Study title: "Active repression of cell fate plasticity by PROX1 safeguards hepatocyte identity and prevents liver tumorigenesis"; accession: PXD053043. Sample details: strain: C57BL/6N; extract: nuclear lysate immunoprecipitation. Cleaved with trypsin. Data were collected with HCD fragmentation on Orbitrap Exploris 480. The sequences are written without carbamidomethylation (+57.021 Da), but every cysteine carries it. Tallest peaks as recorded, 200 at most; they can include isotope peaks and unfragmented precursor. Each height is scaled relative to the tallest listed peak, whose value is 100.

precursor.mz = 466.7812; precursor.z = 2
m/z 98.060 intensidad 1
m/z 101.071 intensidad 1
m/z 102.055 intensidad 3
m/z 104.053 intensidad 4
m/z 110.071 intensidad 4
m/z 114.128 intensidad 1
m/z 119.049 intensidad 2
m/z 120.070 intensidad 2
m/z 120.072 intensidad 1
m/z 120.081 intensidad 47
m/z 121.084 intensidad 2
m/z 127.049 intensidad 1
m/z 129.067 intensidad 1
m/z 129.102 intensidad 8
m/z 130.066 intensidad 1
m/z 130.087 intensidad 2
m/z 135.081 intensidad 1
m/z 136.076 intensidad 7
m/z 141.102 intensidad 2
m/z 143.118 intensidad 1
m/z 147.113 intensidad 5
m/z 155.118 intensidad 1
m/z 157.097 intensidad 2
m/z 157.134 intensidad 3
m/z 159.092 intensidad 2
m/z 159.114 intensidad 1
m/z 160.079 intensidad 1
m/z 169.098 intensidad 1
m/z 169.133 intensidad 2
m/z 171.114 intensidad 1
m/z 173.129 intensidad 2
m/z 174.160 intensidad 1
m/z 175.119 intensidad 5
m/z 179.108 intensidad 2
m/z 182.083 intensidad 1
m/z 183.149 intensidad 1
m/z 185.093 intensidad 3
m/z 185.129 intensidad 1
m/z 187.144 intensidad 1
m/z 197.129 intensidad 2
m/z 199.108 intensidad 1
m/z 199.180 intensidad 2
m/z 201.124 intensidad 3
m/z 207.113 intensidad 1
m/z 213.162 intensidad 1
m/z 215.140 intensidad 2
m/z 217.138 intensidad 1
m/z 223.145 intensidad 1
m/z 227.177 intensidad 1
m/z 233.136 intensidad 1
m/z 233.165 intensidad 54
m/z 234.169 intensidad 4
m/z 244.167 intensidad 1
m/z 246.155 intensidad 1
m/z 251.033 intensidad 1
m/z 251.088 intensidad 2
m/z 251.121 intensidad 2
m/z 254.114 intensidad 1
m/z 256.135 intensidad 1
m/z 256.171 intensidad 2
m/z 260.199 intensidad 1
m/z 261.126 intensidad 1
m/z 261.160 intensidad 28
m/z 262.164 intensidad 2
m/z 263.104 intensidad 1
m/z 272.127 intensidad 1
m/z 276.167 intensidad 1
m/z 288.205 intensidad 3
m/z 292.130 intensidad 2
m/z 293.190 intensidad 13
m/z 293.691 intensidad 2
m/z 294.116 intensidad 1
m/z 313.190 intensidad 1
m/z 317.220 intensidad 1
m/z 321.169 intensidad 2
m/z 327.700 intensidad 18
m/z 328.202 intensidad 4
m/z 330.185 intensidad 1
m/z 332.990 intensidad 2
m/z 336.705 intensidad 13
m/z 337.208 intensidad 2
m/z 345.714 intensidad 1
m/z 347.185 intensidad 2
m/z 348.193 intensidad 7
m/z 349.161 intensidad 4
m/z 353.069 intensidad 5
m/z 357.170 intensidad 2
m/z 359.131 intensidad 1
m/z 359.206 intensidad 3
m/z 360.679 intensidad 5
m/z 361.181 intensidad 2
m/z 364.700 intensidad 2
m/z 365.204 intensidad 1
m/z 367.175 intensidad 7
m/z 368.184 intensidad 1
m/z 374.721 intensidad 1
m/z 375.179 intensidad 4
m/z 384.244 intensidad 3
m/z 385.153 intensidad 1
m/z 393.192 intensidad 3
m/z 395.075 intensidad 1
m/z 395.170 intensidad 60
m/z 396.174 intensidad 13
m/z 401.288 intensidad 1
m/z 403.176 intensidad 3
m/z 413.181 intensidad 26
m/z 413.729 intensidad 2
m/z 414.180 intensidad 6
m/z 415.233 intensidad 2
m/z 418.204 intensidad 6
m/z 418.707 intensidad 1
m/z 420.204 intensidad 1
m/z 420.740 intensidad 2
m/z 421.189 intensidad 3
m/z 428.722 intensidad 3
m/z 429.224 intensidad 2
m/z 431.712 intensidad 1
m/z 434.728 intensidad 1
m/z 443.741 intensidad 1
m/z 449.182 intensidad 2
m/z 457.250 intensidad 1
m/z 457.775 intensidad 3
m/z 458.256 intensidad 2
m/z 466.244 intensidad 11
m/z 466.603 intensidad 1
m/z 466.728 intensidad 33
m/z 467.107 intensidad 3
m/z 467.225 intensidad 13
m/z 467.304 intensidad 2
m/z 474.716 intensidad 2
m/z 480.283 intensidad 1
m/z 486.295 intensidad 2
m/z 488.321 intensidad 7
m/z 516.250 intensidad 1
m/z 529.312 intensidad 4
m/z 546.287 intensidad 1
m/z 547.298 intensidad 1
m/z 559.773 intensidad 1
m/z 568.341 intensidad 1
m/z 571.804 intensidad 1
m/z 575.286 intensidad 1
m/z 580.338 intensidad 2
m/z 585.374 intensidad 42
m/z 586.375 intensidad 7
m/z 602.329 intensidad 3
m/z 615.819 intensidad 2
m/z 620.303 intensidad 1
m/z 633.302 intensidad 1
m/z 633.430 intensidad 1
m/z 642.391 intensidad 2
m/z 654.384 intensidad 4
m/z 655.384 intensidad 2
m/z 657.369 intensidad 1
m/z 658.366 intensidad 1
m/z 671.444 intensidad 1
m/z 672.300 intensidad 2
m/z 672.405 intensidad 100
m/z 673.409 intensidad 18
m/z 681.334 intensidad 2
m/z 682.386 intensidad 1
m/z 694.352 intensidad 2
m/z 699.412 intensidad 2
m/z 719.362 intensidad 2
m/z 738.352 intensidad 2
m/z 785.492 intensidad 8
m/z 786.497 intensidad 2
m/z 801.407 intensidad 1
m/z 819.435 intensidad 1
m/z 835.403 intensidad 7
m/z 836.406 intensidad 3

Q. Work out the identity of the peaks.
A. [(175.119, "y(1)"), (288.205, "y(2)"), (401.288, "y(3)"), (488.321, "y(4)"), (585.374, "y(5)"), (293.190, "y(5)^2+"), (672.405, "y(6)"), (336.705, "y(6)^2+"), (785.492, "y(7)"), (261.160, "b(2)"), (348.193, "b(3)"), (568.341, "y(5)-NH3"), (327.700, "y(6)-H2O^2+"), (384.244, "y(7)-H2O^2+"), (330.185, "b(3)-H2O"), (233.165, "a(2)"), (457.775, "parent-H2O^2+"), (157.097, "SP-CO internal"), (173.129, "LS-CO internal"), (185.093, "SP internal"), (199.180, "IL-CO internal"), (201.124, "LS internal"), (227.177, "IL internal"), (254.114, "SPS-H2O internal"), (272.127, "SPS internal"), (120.081, "immonium F"), (121.084, "immonium F M+1"), (234.169, "a(2) M+1"), (262.164, "b(2) M+1"), (293.691, "y(5)^2+ M+1"), (328.202, "y(6)-H2O^2+ M+1"), (337.208, "y(6)^2+ M+1"), (586.375, "y(5) M+1"), (673.409, "y(6) M+1"), (786.497, "y(7) M+1")]

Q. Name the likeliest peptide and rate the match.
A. FLSPSILR
Confidence: almost certain, 99%

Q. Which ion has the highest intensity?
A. The peak at m/z 672.405 is assigned to y(6), which represents the last 6 residues (SPSILR), charge 1+.

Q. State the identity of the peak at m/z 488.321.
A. At m/z 488.321: y(4), corresponding to the last 4 residues (SILR), charge 1+.

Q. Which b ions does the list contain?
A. b2 and b3.

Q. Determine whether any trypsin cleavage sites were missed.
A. The peptide contains none.